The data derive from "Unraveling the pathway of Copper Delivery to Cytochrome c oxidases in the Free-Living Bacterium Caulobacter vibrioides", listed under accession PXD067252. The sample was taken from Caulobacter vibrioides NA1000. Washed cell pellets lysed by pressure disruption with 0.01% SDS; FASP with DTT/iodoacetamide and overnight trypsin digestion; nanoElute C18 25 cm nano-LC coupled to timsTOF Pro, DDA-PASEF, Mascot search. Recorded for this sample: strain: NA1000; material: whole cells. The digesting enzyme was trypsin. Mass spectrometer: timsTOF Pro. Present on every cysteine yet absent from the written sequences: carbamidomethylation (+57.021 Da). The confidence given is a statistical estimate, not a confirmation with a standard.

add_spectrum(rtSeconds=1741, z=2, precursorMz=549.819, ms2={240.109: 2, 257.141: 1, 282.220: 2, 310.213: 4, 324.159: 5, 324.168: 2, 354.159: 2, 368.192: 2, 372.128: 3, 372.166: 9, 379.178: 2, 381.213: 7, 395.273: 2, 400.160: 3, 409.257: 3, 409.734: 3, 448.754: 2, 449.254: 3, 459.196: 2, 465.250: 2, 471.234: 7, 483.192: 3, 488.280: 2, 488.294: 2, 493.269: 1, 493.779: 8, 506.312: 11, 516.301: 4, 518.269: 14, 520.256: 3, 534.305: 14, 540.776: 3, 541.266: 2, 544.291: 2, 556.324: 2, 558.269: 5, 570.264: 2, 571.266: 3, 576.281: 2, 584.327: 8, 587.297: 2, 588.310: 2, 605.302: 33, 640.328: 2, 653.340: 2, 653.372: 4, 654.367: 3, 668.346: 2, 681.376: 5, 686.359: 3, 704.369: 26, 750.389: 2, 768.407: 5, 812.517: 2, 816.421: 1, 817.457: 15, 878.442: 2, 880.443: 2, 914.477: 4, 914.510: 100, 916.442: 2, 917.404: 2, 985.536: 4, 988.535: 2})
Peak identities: y3+ = 381.21 | y4+ = 518.27 | y5+ = 605.30 | y6+ = 704.37 | y7+ = 817.46 | y8+ = 914.51 | y9+ = 985.54 | y9++ = 493.27 | b4+ = 395.27 | y5-H2O+ = 587.30 | y6-H2O+ = 686.36 | y8-H2O++ = 448.75 | y8-NH3++ = 449.25 | int PLV = 310.21 | int VSH = 324.17 | int SHF = 372.17 | int SHFS = 459.20 | int VSHF = 471.23 | int PLVSH = 534.31
Interpretation: LAPLVSHFSK, probability 99%
Molecular formula: C52H83N13O13
Intensity explained: 65%
Cleavages seen: 7 of 9
Source protein: CopY/TcrY family transcriptional repressor (CCNA_01712, A0A0H3C8M5)
Location: 95-104
Precursor neutral mass: 1097.623 Da